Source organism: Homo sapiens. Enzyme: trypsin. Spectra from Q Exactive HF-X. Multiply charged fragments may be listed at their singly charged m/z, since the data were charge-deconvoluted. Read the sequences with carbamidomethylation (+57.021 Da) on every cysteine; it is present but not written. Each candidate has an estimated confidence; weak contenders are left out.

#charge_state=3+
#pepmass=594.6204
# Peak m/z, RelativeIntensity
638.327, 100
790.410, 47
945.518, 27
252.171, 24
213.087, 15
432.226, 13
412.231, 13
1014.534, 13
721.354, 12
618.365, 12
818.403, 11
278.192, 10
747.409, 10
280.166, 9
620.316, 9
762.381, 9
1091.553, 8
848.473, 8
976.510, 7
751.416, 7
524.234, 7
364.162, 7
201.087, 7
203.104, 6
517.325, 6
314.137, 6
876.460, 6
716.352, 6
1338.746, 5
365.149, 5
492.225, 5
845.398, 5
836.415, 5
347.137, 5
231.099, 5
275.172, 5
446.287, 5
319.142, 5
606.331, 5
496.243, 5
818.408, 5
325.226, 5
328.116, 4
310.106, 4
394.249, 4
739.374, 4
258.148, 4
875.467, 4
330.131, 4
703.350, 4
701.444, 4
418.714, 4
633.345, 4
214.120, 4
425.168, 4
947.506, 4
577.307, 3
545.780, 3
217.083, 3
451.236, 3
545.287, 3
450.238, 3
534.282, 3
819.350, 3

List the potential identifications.
- ETDPVKS[Phospho]PPLPEHQK	98%

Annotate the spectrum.
a2 at 203.104 | b2-H2O at 213.087 | int TD at 217.083 | b2 at 231.099 | y2-NH3 at 258.148 | y2 at 275.172 | int TDP at 314.137 | int PVK at 325.226 | b3-H2O at 328.116 | int PEH at 364.162 | y3 at 412.231 | b8-H3PO4^2 at 418.714 | b4-H2O at 425.168 | int PVKS[Phospho] at 492.225 | b5-H2O at 524.234 | y5-H2O at 620.316 | y5 at 638.327 | y6 at 751.416 | y14-NH3^2 at 818.403 | b8-H3PO4 at 836.415 | y7 at 848.473 | y8 at 945.518 | y9-H3PO4 at 1014.534 | y12-H3PO4 at 1338.746

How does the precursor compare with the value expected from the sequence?
Theory gives m/z 594.6205; the error is then -0.2 ppm.

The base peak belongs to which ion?
m/z 638.327 represents y5, namely the last 5 residues (PEHQK), charge 1+.